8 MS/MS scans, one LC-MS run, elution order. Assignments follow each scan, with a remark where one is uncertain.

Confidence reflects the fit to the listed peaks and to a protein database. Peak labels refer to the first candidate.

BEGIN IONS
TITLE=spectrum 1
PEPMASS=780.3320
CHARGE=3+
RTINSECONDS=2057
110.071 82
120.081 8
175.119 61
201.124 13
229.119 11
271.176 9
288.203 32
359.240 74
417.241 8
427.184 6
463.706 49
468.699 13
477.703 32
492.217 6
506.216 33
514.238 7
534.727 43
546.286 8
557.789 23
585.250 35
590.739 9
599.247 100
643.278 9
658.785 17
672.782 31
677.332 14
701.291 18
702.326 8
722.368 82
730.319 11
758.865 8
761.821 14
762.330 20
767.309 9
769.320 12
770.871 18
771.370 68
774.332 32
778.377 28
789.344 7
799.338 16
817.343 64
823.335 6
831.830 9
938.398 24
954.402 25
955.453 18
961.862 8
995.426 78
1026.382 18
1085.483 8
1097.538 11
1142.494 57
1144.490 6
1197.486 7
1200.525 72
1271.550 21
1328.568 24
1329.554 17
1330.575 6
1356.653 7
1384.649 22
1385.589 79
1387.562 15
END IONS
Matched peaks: 175.12 = y1+ +R; 288.20 = y2+ +L; 417.24 = y3+ +E; 546.29 = y4+ +E; 677.33 = y5+ +M; 778.38 = y6+ +T; 938.40 = y7+ +C(cam); 995.43 = y8+ +G; 1142.49 = y9+ +F; 1271.55 = y10+ +E; 1328.57 = y11+ +G; 1385.59 = y12+ +G; 761.82 = y13++ +H; 514.24 = b4+; 643.28 = b5+ +E; 730.32 = b6+ +S; 817.34 = b7+ +S; 954.40 = b8+ +H; 477.70 = b8++; 506.22 = b9++ +G; 534.73 = b10++ +G; 1197.49 = b11+ +E; 599.25 = b11++; 672.78 = b12++ +F; 701.29 = b13++ +G; 831.83 = b15++ +C(cam)T; 961.86 = b17++ +ME; 271.18 = y2-NH3+; 799.34 = b7-H2O+; 468.70 = b8-H2O++; 590.74 = b11-NH3++; 789.34 = a7+; 774.33 = parent-H2O+++; 110.07 = immonium H; 120.08 = immonium F
Best hit: NQRN(deam)ESSHGGEFGC(cam)TMEELR, probability 70%; NQ(deam)RNESSHGGEFGC(cam)TMEELR, probability 15%; N(deam)QRNESSHGGEFGC(cam)TMEELR, probability 10%

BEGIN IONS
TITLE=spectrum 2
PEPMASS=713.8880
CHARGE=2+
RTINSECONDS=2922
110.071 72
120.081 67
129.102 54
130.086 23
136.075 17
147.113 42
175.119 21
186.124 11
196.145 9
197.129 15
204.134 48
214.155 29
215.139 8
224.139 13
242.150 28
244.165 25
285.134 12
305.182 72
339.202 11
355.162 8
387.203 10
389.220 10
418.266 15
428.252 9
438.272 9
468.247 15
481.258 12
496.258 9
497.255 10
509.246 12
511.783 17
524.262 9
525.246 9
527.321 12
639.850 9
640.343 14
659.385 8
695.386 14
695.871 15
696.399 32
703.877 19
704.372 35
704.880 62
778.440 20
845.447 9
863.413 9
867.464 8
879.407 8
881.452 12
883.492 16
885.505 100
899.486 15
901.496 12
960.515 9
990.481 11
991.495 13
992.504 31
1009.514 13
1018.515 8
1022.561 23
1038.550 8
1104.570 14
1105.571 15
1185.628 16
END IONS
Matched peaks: 147.11 = y1+ +K; 204.13 = y2+ +G; 305.18 = y3+ +T; 418.27 = y4+ +I; 885.51 = y8+; 1038.55 = y9+ +H(ox); 1185.63 = y10+ +F; 242.15 = b2+ +QL; 389.22 = b3+ +F; 1009.51 = b8+; 129.10 = y1-H2O+; 130.09 = y1-NH3+; 186.12 = y2-H2O+; 224.14 = b2-H2O+; 524.26 = b4-H2O+; 525.25 = b4-NH3+; 879.41 = b7-NH3+; 991.50 = b8-H2O+; 496.26 = b8-H2O++; 1105.57 = b9-NH3+; 214.16 = a2+; 704.88 = parent-H2O++; 197.13 = IT-H2O internal; 215.14 = IT internal; 355.16 = PEQ internal; 468.25 = PEQL internal; 110.07 = immonium H; 120.08 = immonium F
Best hit: QLFH(ox)PEQLITGK, probability 20%; QIFH(ox)PEQLITGK, probability 5%

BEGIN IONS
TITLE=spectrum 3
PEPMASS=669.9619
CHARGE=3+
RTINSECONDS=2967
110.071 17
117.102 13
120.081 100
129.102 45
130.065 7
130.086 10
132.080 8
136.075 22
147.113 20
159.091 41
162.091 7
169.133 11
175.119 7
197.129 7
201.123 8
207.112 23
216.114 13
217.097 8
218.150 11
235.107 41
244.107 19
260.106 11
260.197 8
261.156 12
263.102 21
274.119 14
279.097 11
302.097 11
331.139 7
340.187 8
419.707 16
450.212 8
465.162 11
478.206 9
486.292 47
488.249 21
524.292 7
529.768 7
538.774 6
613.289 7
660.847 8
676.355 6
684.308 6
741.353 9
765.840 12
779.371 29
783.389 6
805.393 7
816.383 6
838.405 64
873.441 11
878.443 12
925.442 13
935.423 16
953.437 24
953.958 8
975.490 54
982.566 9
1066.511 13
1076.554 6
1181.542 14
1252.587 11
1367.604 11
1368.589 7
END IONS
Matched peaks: 147.11 = y1+ +K; 218.15 = y2+ +A; 613.29 = y5+ +HEE; 741.35 = y7+ +AG; 838.41 = y8+ +P; 419.71 = y8++; 953.44 = y9+ +S(fo); 1066.51 = y10+ +L; 1181.54 = y11+ +D; 1252.59 = y12+ +A; 1367.60 = y13+ +D; 684.31 = y13++; 765.84 = y14++ +Y; 235.11 = b2+ +FS; 478.21 = b4+ +GW; 129.10 = y1-H2O+; 130.09 = y1-NH3+; 201.12 = y2-NH3+; 935.42 = y9-H2O+; 217.10 = b2-H2O+; 274.12 = b3-H2O+; 207.11 = a2+; 450.21 = a4+; 216.11 = GW-CO internal; 244.11 = GW internal; 279.10 = YD internal; 302.10 = DAD internal; 331.14 = SGW internal; 465.16 = YDAD internal; 110.07 = immonium H; 120.08 = immonium F; 136.08 = immonium Y; 159.09 = immonium W
Best hit: FSGWYDADLS(fo)PAGHEEAK, probability 90%
PTMs: formylation on S10
Molecular formula: C90H122N22O31
Error: -0.4 ppm

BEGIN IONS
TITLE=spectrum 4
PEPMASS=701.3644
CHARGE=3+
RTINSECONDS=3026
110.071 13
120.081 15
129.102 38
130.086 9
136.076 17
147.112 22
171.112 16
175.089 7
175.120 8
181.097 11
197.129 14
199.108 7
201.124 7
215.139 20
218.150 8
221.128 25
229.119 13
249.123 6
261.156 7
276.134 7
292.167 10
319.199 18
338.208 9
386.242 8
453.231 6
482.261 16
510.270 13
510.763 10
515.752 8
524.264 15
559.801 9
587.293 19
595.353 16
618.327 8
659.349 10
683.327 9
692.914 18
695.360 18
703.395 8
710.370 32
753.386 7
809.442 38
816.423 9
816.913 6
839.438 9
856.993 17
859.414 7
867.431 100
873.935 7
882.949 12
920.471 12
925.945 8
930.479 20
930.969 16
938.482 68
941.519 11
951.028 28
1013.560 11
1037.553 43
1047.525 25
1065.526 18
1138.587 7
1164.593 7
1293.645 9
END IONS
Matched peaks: 147.11 = y1+ +K; 218.15 = y2+ +A; 319.20 = y3+ +T; 482.26 = y4+ +Y; 595.35 = y5+ +L; 710.37 = y6+ +D; 809.44 = y7+ +V; 938.48 = y8+ +E; 1037.55 = y9+ +V; 1138.59 = y10+ +T; 618.33 = y11++ +P; 816.42 = y15++; 873.94 = y16++ +D; 930.48 = y17++ +L; 753.39 = b7+; 867.43 = b8+ +N; 1065.53 = b10+ +PT; 1164.59 = b11+ +V; 1293.65 = b12+ +E; 129.10 = y1-H2O+; 130.09 = y1-NH3+; 201.12 = y2-NH3+; 920.47 = y8-H2O+; 510.27 = y9-H2O++; 510.76 = y9-NH3++; 338.21 = b3-H2O+; 453.23 = b4-H2O+; 1047.53 = b10-H2O+; 524.26 = b10-H2O++; 215.14 = a2+; 839.44 = a8+; 695.36 = parent-H2O+++; 171.11 = PT-CO internal; 181.10 = PT-H2O internal; 199.11 = PT internal; 229.12 = LD internal; 136.08 = immonium Y
Best hit: EILDS(-h2o)RGNPTVEVDLYTAK, probability 85%
PTMs: dehydration on S5
Molecular formula: C92H148N24O32
Error: +1.1 ppm

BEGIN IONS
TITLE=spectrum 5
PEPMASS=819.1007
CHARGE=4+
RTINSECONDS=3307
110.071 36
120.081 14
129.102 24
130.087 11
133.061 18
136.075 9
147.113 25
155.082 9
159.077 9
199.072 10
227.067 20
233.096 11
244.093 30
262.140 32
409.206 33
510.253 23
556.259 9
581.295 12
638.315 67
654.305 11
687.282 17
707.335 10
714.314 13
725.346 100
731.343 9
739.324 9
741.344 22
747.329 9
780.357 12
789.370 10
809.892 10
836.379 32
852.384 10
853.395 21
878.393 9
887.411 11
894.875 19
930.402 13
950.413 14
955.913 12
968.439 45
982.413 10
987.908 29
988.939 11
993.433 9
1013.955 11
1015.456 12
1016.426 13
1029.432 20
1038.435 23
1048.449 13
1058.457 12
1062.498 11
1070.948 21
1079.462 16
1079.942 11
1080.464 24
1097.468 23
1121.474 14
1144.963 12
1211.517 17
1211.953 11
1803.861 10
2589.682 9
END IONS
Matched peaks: 147.11 = y1+ +K; 262.14 = y2+ +D; 409.21 = y3+ +F; 510.25 = y4+ +T; 581.30 = y5+ +A; 638.32 = y6+ +G; 725.35 = y7+ +S; 853.40 = y8+ +Q; 968.44 = y9+ +D; 1097.47 = y10+ +E; 233.10 = b2+ +MT; 556.26 = b5+ +VAH(ox); 687.28 = b6+ +M; 894.88 = b14++; 930.40 = b15++ +A; 987.91 = b16++ +D; 1038.44 = b17++ +T; 129.10 = y1-H2O+; 130.09 = y1-NH3+; 707.34 = y7-H2O+; 836.38 = y8-NH3+; 950.41 = y9-H2O+; 1079.46 = y10-H2O+; 1080.46 = y10-NH3+; 1029.43 = b17-H2O++; 1079.94 = b18-H2O++; 1144.96 = b19-NH3++; 244.09 = DQ internal; 110.07 = immonium H; 120.08 = immonium F
Best hit: MTVAH(ox)MW(diox)FDNQIHEADTTEDQSGATFDK, probability 50%; MTVAHM(ox)W(diox)FDNQIHEADTTEDQSGATFDK, probability 20%; M(ox)TVAHMW(diox)FDNQIHEADTTEDQSGATFDK, probability 10%

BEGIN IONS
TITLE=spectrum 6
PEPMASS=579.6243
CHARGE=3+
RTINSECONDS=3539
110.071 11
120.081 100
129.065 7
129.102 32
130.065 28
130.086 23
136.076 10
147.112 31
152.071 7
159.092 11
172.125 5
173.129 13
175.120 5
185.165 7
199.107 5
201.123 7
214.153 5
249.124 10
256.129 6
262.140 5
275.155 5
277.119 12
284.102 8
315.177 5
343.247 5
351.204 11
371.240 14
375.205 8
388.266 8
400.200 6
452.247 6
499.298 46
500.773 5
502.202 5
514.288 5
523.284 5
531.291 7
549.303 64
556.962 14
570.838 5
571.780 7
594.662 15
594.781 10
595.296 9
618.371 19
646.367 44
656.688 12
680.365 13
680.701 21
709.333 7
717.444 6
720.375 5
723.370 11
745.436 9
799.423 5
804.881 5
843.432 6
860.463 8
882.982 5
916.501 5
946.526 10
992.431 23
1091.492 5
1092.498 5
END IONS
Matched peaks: 147.11 = y1+ +K; 351.20 = y3+ +GF; 452.25 = y4+ +T; 549.30 = y5+ +P; 275.16 = y5++; 709.33 = y6+ +C(cam); 992.43 = y8+ +D(-h2o)W; 1091.49 = y9+ +V; 371.24 = b3+ +RTI; 499.30 = b4+ +Q; 646.37 = b5+ +F; 745.44 = b6+ +V; 594.78 = b9++ +D(-h2o)WC(cam); 129.10 = y1-H2O+; 130.09 = y1-NH3+; 531.29 = y5-H2O+; 315.18 = b5-NH3++; 343.25 = a3+; 618.37 = a5+; 717.44 = a6+; 199.11 = PT internal; 256.13 = PTG internal; 284.10 = D(-h2o)W internal; 375.21 = QFV internal; 120.08 = immonium F; 159.09 = immonium W; 1092.50 = y9+ isotope
Best hit: RTIQFVD(-h2o)WC(cam)PTGFK, probability 35%

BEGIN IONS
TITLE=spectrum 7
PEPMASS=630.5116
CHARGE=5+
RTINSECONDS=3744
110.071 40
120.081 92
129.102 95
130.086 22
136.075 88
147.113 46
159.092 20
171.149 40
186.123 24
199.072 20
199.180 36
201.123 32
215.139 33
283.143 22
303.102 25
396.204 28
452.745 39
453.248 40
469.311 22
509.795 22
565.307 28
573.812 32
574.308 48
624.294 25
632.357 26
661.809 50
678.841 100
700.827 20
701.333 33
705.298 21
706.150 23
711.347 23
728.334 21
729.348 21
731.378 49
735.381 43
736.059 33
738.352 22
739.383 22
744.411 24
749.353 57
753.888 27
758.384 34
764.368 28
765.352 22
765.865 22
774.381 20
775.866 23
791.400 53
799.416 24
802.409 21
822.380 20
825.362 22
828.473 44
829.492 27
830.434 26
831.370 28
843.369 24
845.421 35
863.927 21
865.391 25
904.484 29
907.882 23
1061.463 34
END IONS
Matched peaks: 283.14 = y4++; 728.33 = y5+ +Y; 865.39 = y6+ +H; 661.81 = y10++; 711.35 = y11++ +V; 775.87 = y12++ +E; 186.12 = b3++ +LRT; 829.49 = b7+; 678.84 = b11++; 735.38 = b12++ +L; 799.42 = b13++ +Q; 863.93 = b14++ +E; 831.37 = y13-NH3++; 110.07 = immonium H; 120.08 = immonium F; 136.08 = immonium Y
Best hit: LRTMLITHM(ox)QDLQEVTQDLHYENFR via the M+1 peak, probability 70%; LRTMLITH(ox)MQDLQEVTQDLHYENFR via the M+1 peak, probability 10%; LRTM(ox)LITHMQDLQEVTQDLHYENFR via the M+1 peak, probability 10%

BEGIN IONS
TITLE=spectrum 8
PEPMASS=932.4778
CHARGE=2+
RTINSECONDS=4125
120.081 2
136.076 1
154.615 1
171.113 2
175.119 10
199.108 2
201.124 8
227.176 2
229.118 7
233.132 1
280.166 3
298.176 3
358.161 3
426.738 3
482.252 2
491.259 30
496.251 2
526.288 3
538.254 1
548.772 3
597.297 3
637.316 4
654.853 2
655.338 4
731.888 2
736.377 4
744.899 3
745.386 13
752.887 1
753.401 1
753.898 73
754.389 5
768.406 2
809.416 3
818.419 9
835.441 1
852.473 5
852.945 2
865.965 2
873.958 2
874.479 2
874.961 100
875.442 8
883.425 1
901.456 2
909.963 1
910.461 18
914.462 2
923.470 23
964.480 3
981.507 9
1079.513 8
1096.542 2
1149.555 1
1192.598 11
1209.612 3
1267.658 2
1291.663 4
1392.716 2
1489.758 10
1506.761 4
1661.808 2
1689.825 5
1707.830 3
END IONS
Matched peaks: 175.12 = y1+ +R; 496.25 = y4+ +GTY; 597.30 = y5+ +T; 753.40 = y6+ +R; 852.47 = y7+ +V; 981.51 = y8+ +E; 491.26 = y8++; 1096.54 = y9+ +D; 548.77 = y9++; 1209.61 = y10+ +I; 654.85 = y11++ +V; 753.90 = y13++ +PT; 818.42 = y14++ +E; 874.96 = y15++ +L; 229.12 = b2+ +DL; 358.16 = b3+ +E; 655.34 = b6+ +PTV; 768.41 = b7+ +I; 883.43 = b8+ +D; 1267.66 = b11+ +EVR; 1689.83 = b15+; 736.38 = y6-NH3+; 835.44 = y7-NH3+; 964.48 = y8-NH3+; 482.25 = y8-H2O++; 1079.51 = y9-NH3+; 1192.60 = y10-NH3+; 1291.66 = y11-NH3+; 1392.72 = y12-NH3+; 1489.76 = y13-NH3+; 744.90 = y13-H2O++; 745.39 = y13-NH3++; 809.42 = y14-H2O++; 865.97 = y15-H2O++; 538.25 = b5-H2O+; 637.32 = b6-H2O+; 201.12 = a2+; 923.47 = parent-H2O++; 171.11 = PT-CO internal; 199.11 = PT internal; 280.17 = PTV-H2O internal; 298.18 = PTV internal; 526.29 = PTVID internal; 136.08 = immonium Y
Best hit: DLEPTVIDEVRTGTYR, probability 99%
PTMs: none
Molecular formula: C80H130N22O29
Error: +2.0 ppm
Peptide ends: one end was not made by the enzyme

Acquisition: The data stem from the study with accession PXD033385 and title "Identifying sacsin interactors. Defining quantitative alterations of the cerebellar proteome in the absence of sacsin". Species listed for the study: Homo sapiens and Mus musculus. The study asks what sacsin, the protein lost in the neurodegenerative ataxia ARSACS, does in neurons. Endogenous sacsin was immunoprecipitated from SH-SY5Y cells differentiated into neurons, with SACS knockout cells as the negative control, to find its interactors. Label-free proteomics compared cerebella of 5-month-old Sacs knockout and wild-type mice (3 each, each injected twice). Recorded for this sample: strain: C57BL/6; material: cerebellum; genotype: wild type; extract: whole tissue lysate (8 M urea); method: Orbitrap Exploris 480. Protease: trypsin. Ion dissociation was performed by HCD.